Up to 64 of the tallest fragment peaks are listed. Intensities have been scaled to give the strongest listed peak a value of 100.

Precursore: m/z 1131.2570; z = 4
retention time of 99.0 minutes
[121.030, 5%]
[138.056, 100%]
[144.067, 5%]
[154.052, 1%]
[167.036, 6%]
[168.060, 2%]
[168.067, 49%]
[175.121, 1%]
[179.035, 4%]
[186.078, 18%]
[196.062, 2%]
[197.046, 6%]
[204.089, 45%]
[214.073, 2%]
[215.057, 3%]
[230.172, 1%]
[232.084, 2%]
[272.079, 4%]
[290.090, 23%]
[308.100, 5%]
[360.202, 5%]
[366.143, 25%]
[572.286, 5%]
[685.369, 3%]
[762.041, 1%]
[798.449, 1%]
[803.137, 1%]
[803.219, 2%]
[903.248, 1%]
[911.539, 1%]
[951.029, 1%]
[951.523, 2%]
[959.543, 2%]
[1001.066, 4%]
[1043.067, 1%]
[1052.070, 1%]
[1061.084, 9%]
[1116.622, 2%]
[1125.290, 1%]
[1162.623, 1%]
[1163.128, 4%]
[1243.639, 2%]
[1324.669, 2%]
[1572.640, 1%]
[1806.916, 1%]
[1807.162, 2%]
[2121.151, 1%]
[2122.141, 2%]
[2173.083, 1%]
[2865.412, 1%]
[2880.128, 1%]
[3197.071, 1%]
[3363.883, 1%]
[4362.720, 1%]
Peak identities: y1 +R (175.121); y3 +QG (360.202); y5 +PD (572.286); y6 +L (685.369); y7 +I (798.449); y8 +L (911.539); HexNAc fragment (138.056); HexNAc fragment (144.067); HexNAc-2H2O (168.067); HexNAc-H2O (186.078); HexNAc (204.089); HexHexNAc (366.143); Y0 2+ (959.543); Y1 2+ (1061.084); Y2 2+ (1162.623); Y3 2+ (1243.639); Y4 2+ (1324.669); Y1 (2121.151); cleaved tag (230.172); Y1 iso1 (2122.141)
Interpretation: (tmt)-YTGNASALLILPDQGR, glycosylated (about 2604 Da of glycan, composition uncertain) 0.90
Neutral mass: 4520.999 Da

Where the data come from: Recorded for this sample: organism: Mus musculus; material: skin; treatment: vehicle (propylene glycol, ethanol, water); time: 1 week; fraction: 4. Proteolysis: trypsin. Instrument: Q Exactive; fragmentation: HCD.